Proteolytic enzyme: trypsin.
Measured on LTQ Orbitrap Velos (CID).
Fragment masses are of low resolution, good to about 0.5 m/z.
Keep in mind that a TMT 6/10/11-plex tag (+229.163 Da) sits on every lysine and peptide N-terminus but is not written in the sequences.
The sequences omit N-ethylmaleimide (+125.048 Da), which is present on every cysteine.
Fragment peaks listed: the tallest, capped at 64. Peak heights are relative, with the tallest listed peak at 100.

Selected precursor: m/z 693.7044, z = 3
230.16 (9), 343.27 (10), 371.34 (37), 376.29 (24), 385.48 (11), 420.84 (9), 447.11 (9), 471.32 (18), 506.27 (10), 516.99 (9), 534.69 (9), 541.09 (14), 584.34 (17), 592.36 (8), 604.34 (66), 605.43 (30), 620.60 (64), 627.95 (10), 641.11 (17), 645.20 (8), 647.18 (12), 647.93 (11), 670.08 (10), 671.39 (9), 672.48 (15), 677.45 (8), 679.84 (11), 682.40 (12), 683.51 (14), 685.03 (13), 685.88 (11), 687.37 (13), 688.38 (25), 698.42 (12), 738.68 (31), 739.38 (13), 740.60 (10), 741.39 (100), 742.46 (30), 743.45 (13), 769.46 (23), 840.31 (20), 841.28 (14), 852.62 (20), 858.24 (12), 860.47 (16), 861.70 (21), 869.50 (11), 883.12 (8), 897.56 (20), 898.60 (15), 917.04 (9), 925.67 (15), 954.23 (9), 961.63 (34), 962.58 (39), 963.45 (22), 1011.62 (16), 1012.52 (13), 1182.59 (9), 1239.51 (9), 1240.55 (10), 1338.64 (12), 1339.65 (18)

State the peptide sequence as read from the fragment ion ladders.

Given a precursor m/z of 693.7044 and a charge of 3+, the neutral mass equals 2078.091 Da.

In the y series, reading runs from the C-terminus and begins at water plus a proton (19.018):
y1 376.29: +357.27 = K(+229.16)
y2 604.34: +228.05 = C(+125.05)
y3 741.39: +137.05 = H
y? 1182.59: +441.20 = an open gap
Final y -> MH+: 896.51 = an open gap

b series, read from the N-terminus, beginning at a proton (1.007):
b1 343.27: +342.26 = L/I with the terminal +229.16
b2 471.32: +128.05 = Q
b3 584.34: +113.02 = L/I
b4 698.42: +114.08 = N
b5 769.46: +71.04 = A
b6 897.56: +128.10 = Q
b7 1011.62: +114.06 = N
b9 1338.64: +327.02 = possibly C(+125.05) + V (order not shown)
Step from the final b ion to the whole peptide (MH+ - H2O): 722.45 = an open gap

That gives LQLNAQN[gap 327.02]HCK; these steps do not settle the rest. Leu and Ile weigh the same, so both are written L.

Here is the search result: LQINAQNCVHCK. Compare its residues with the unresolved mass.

- C(nem)V: calculated 327.125, observed 327.02
Peptide mass: 2078.081 Da (calculated).

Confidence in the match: 99%
Peak assignments: 376.29 = y1 | 604.34 = y2 | 741.39 = y3 | 371.34 = y3++ | 420.84 = y4++ | 1182.59 = y6 | 343.27 = b1 | 471.32 = b2 | 584.34 = b3 | 698.42 = b4 | 769.46 = b5 | 897.56 = b6 | 1011.62 = b7 | 506.27 = b7++ | 620.60 = b8++ | 1338.64 = b9 | 670.08 = b9++ | 738.68 = b10++ | 852.62 = b11++ | 605.43 = y2 isotope | 742.46 = y3 isotope | 898.60 = b6 isotope | 1012.52 = b7 isotope